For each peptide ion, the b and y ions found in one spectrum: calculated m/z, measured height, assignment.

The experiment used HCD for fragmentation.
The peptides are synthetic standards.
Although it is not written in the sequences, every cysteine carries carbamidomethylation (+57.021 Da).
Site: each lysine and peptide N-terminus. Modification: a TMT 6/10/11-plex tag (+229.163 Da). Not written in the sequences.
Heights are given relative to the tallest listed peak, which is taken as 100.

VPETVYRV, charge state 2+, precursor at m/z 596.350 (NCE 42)
329.239,100.0 b(1);
863.462,90.0 y(7);
656.382,42.0 b(4);
755.450,25.0 b(5);
555.334,24.0 b(3);
637.367,22.0 y(5);
437.251,9.0 y(3);
274.187,8.0 y(2);
766.409,8.0 y(6);
537.811,7.0 b(7) 2+;
918.513,6.0 b(6);
536.319,5.0 y(4);
118.086,3.0 y(1)

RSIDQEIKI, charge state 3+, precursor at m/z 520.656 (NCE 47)
351.211,100.0 b(4) 2+;
489.360,47.0 y(2);
701.414,30.0 b(4);
479.761,22.0 b(6) 2+;
237.155,17.0 b(2) 2+;
415.240,15.0 b(5) 2+;
602.444,15.0 y(3);
958.516,14.0 b(6);
193.639,12.0 b(1) 2+;
473.303,7.0 b(2);
586.387,5.0 b(3);
829.473,5.0 b(5);
132.102,4.0 y(1);
293.697,4.0 b(3) 2+;
731.486,4.0 y(4);
859.545,4.0 y(5);
1071.600,3.0 b(7);
536.303,2.0 b(7) 2+

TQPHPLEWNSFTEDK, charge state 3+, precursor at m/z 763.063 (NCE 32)
693.388,100.0 b(4);
516.787,85.0 b(7) 2+;
721.393,56.0 y(4);
376.276,48.0 y(1);
347.198,41.0 b(4) 2+;
955.493,40.0 y(6);
452.266,35.0 b(6) 2+;
868.461,33.0 y(5);
666.849,32.0 b(9) 2+;
1069.536,29.0 y(7);
620.345,28.0 y(3);
459.276,26.0 b(2);
491.303,23.0 y(2);
1255.616,21.0 y(8);
710.365,19.0 b(10) 2+;
609.827,17.0 b(8) 2+;
395.724,13.0 b(5) 2+;
1384.658,13.0 y(9);
1032.568,11.0 b(7);
797.901,10.0 y(11) 2+;
903.525,6.0 b(6);
556.329,5.0 b(3);
331.218,4.0 b(1);
914.957,3.0 y(13) 2+;
1594.795,3.0 y(11);
783.899,2.0 b(11) 2+;
834.423,2.0 b(12) 2+;
898.944,2.0 b(13) 2+;
1497.742,2.0 y(10)

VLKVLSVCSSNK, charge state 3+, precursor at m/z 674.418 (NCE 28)
506.370,100.0 b(5) 2+;
549.886,78.0 b(6) 2+;
599.420,77.0 b(7) 2+;
679.436,48.0 b(8) 2+;
449.828,46.0 b(4) 2+;
664.383,42.0 y(4);
824.413,33.0 y(5);
329.239,25.0 b(1);
577.351,23.0 y(3);
722.952,23.0 b(9) 2+;
1010.514,23.0 y(7);
847.008,22.0 y(11) 2+;
400.294,21.0 b(3) 2+;
376.276,20.0 y(1);
766.468,13.0 b(10) 2+;
490.319,12.0 y(2);
923.482,12.0 y(6);
412.710,11.0 y(5) 2+;
442.323,9.0 b(2);
790.466,9.0 y(10) 2+;
1123.598,7.0 y(8);
823.489,6.0 b(11) 2+;
462.245,4.0 y(6) 2+;
505.761,3.0 y(7) 2+;
1011.733,3.0 b(5)

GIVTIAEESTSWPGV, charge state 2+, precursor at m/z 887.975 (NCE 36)
272.160,100.0 y(3);
713.476,46.0 b(5);
784.513,37.0 b(6);
600.392,32.0 b(4);
913.556,27.0 b(7);
499.344,19.0 b(3);
1042.598,18.0 b(8);
1129.630,13.0 b(9);
400.276,12.0 b(2);
458.240,5.0 y(4);
1230.678,5.0 b(10);
175.108,4.0 y(2);
1317.710,4.0 b(11);
287.192,2.0 b(1)

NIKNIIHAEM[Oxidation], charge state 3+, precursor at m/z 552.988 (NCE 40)
521.345,100.0 b(5) 2+;
577.887,86.0 b(6) 2+;
464.803,71.0 b(4) 2+;
166.053,16.0 y(1);
407.781,12.0 b(3) 2+;
646.416,7.0 b(7) 2+;
344.213,5.0 b(1);
1041.682,5.0 b(5);
928.598,4.0 b(4);
457.297,3.0 b(2);
1154.766,3.0 b(6);
295.096,2.0 y(2);
366.133,2.0 y(3);
503.192,2.0 y(4)

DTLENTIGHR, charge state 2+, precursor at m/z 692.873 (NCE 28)
175.119,100.0 y(1);
345.197,49.0 b(1);
697.374,43.0 y(6);
688.371,39.0 b(4);
1210.627,37.0 b(9);
1040.548,32.0 y(9);
1073.568,24.0 b(8);
903.462,18.0 b(6);
559.329,17.0 b(3);
1016.546,17.0 b(7);
369.199,15.0 y(3);
446.245,15.0 b(2);
939.501,15.0 y(8);
826.417,13.0 y(7);
482.283,10.0 y(4);
312.178,9.0 y(2);
802.414,9.0 b(5);
605.817,7.0 b(9) 2+;
583.331,5.0 y(5)

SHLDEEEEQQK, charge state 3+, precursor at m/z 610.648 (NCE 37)
341.690,100.0 b(4) 2+;
376.276,77.0 y(1);
454.261,66.0 b(2);
504.334,61.0 y(2);
470.732,58.0 b(6) 2+;
406.211,57.0 b(5) 2+;
682.372,45.0 b(4);
535.254,33.0 b(7) 2+;
632.393,32.0 y(3);
567.345,24.0 b(3);
761.435,23.0 y(4);
811.415,22.0 b(5);
940.457,21.0 b(6);
1069.500,12.0 b(7);
227.634,9.0 b(2) 2+;
317.202,9.0 b(1);
890.478,9.0 y(5);
1198.542,9.0 b(8);
599.775,8.0 b(8) 2+;
284.176,7.0 b(3) 2+;
663.804,2.0 b(9) 2+;
1019.521,2.0 y(6);
1148.563,2.0 y(7);
252.671,1.0 y(2) 2+

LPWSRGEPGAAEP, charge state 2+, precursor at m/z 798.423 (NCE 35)
343.254,100.0 b(1);
740.891,84.0 b(12) 2+;
1253.591,83.0 y(12);
116.071,31.0 y(1);
676.370,26.0 b(11) 2+;
528.295,25.0 b(7) 2+;
640.851,22.0 b(10) 2+;
1156.538,10.0 y(11);
541.262,9.0 y(6);
1055.583,9.0 b(7);
605.333,7.0 b(9) 2+;
1480.775,6.0 b(12);
1351.732,5.0 b(11);
626.386,4.0 b(3);
1280.695,4.0 b(10);
576.822,3.0 b(8) 2+;
970.459,3.0 y(10);
440.307,2.0 b(2);
463.774,2.0 b(6) 2+;
869.519,2.0 b(5);
1209.658,2.0 b(9)

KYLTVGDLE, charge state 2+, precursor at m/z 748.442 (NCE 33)
618.374,100.0 b(7) 2+;
674.916,22.0 b(8) 2+;
482.815,17.0 b(4) 2+;
532.349,15.0 b(5) 2+;
560.860,7.0 b(6) 2+;
261.145,4.0 y(2);
587.428,3.0 b(1);
863.576,3.0 b(3);
148.060,2.0 y(1);
750.491,2.0 b(2);
964.623,2.0 b(4);
1235.740,2.0 b(7);
532.261,1.0 y(5);
1063.692,1.0 b(5)

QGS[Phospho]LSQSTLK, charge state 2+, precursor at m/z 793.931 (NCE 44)
376.276,100.0 y(1);
358.229,89.0 b(1);
415.250,48.0 b(2);
489.360,37.0 y(2);
677.440,19.0 y(4);
590.407,18.0 y(3);
892.530,9.0 y(6);
805.498,6.0 y(5);
1005.614,3.0 y(7)

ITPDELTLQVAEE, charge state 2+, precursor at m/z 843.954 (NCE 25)
1112.640,100.0 b(8);
898.508,86.7 b(6);
999.556,83.3 b(7);
1240.699,46.7 b(9);
348.140,43.3 y(3);
785.424,40.0 b(5);
148.060,36.7 y(1);
447.209,36.7 y(4);
1339.767,33.3 b(10);
575.267,26.7 y(5);
1410.804,26.7 b(11);
277.103,20.0 y(2)

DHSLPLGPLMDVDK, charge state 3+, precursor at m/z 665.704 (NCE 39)
682.372,100.0 b(4);
376.276,76.0 y(1);
705.398,60.0 y(4);
491.303,57.0 y(2);
569.288,51.0 b(3);
590.371,44.0 y(3);
341.690,43.0 b(4) 2+;
836.439,38.0 y(5);
475.265,31.0 y(6) 2+;
523.791,22.0 y(7) 2+;
949.530,22.0 b(7);
285.148,21.0 b(3) 2+;
482.256,18.0 b(2);
390.216,15.0 b(5) 2+;
345.197,14.0 b(1);
892.509,13.0 b(6);
446.758,8.0 b(6) 2+;
779.425,7.0 b(5);
1046.583,7.0 b(8);
1103.597,7.0 y(8);
241.632,5.0 b(2) 2+;
580.337,3.0 b(9) 2+;
657.370,3.0 y(10) 2+;
418.723,2.0 y(5) 2+;
703.371,1.0 b(11) 2+;
1216.681,1.0 y(9)